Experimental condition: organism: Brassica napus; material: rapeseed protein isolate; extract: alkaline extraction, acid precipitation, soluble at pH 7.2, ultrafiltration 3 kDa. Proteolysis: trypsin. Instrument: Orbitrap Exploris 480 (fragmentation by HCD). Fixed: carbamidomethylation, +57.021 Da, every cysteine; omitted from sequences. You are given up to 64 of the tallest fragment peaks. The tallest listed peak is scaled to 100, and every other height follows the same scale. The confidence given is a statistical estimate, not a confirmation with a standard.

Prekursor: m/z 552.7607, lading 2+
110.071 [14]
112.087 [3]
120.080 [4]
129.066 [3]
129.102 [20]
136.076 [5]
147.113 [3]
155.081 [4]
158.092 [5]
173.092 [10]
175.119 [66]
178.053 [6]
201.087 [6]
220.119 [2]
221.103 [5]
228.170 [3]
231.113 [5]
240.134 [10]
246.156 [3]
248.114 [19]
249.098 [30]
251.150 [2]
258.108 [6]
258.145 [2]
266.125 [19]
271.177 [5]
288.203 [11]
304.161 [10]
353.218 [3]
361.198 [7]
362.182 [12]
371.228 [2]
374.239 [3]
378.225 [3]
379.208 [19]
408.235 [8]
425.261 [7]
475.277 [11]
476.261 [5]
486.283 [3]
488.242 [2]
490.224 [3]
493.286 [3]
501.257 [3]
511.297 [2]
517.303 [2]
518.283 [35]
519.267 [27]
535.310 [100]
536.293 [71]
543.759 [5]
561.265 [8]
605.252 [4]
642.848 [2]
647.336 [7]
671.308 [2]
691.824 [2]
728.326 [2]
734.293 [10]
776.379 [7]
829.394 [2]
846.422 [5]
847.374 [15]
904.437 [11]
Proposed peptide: EKLEDADER
Posterior probability: 0.99
Lower-ranked matches: none
Calculated mass: 1103.5095 Da
Bond coverage: 7 of 8
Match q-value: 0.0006
Residues the ladder does not order: A6-D7
Explained peaks:
175.119 → y1
847.374 → y7
734.293 → y6
304.161 → y2
240.134 → b2-H2O
543.759 → precursor-H2O^2
158.092 → y1-NH3
605.252 → y5
112.087 → imm(R-NH3)
490.224 → y4
353.218 → b3-H2O
488.242 → y8^2
371.228 → b3
258.145 → b2